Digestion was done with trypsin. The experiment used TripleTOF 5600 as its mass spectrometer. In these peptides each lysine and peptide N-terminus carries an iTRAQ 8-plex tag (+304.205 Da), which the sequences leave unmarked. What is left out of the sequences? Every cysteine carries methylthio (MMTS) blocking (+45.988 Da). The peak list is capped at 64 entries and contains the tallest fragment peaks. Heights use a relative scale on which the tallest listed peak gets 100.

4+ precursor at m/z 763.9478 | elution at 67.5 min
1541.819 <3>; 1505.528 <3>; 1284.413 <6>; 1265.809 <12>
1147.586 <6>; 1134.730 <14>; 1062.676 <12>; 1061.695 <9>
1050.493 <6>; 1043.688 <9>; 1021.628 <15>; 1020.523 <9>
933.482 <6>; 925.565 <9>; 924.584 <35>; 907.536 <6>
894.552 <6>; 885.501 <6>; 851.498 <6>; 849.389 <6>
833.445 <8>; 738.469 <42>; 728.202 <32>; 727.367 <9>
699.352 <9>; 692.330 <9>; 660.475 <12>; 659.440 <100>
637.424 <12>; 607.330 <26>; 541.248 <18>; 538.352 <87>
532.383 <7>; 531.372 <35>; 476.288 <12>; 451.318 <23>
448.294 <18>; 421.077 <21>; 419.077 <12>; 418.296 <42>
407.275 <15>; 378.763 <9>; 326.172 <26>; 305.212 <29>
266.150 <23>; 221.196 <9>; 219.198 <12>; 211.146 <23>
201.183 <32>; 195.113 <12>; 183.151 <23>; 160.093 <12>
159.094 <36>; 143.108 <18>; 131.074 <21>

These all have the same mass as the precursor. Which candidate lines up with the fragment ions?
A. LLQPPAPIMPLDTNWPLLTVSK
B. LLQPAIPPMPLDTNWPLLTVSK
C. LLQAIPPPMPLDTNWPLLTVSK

The peptide is LLQPPAPIMPLDTNWPLLTVSK (A). Count the b and y ions that match: 11 for A, 9 for B and 9 for C.

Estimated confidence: almost certain
Labelled peaks: {"imm. W": 159.09, "PI-CO internal": 183.15, "PP internal": 195.11, "PI internal": 211.15, "PPA internal": 266.15, "intact tag": 305.21, "PLD internal": 326.17, "b1": 418.30, "y1": 451.32, "PPAPI internal": 476.29, "b2": 531.37, "y2": 538.35, "PPAPIM internal": 607.33, "y3": 637.42, "b3": 659.44, "y4": 738.47, "y13-H2O^2": 885.50, "b6": 924.58, "b7": 1021.63, "y7-H2O": 1043.69, "y7": 1061.70, "b8": 1134.73}